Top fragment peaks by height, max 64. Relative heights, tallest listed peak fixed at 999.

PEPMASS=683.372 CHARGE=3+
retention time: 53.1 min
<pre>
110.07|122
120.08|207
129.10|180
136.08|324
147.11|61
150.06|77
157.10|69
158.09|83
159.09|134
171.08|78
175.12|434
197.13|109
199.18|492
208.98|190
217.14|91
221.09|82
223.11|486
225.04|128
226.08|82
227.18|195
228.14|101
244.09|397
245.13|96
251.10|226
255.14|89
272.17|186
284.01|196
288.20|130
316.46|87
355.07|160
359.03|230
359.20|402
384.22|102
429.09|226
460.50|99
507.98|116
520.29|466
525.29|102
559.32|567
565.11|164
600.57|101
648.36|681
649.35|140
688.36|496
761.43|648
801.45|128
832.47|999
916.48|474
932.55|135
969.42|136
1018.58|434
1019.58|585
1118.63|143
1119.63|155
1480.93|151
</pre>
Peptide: ILNTGLSETTSVAIQTMLR
Certainty: 99%
Modified residues: none
Formula: C87H154N24O30S
Share of listed intensity explained: 36%
Bonds covered: 9 of 18
Protein: E3 ubiquitin-protein ligase RLIM (RLIM, Q9NVW2)
Residues: 389-407
Taxon: Homo sapiens
Marked peaks:
<pre>
110.07|122 [none]
120.08|207 [none]
129.10|180 [none]
136.08|324 [none]
147.11|61 [none]
150.06|77 [none]
157.10|69 [none]
158.09|83 [y1-NH3]
159.09|134 [none]
171.08|78 [none]
175.12|434 [y1]
197.13|109 [none]
199.18|492 [a2]
208.98|190 [none]
217.14|91 [none]
221.09|82 [none]
223.11|486 [none]
225.04|128 [none]
226.08|82 [none]
227.18|195 [b2]
228.14|101 [none]
244.09|397 [none]
245.13|96 [none]
251.10|226 [none]
255.14|89 [none]
272.17|186 [none]
284.01|196 [none]
288.20|130 [y2]
316.46|87 [none]
355.07|160 [none]
359.03|230 [none]
359.20|402 [none]
384.22|102 [none]
429.09|226 [none]
460.50|99 [none]
507.98|116 [none]
520.29|466 [y4]
525.29|102 [none]
559.32|567 [none]
565.11|164 [none]
600.57|101 [none]
648.36|681 [y5]
649.35|140 [none]
688.36|496 [none]
761.43|648 [y6]
801.45|128 [none]
832.47|999 [y7]
916.48|474 [none]
932.55|135 [none]
969.42|136 [none]
1018.58|434 [y9]
1019.58|585 [none]
1118.63|143 [none]
1119.63|155 [y10]
1480.93|151 [none]
</pre>

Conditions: The material is from Homo sapiens. The proteins underwent trypsin digestion. The data were collected using HCD fragmentation.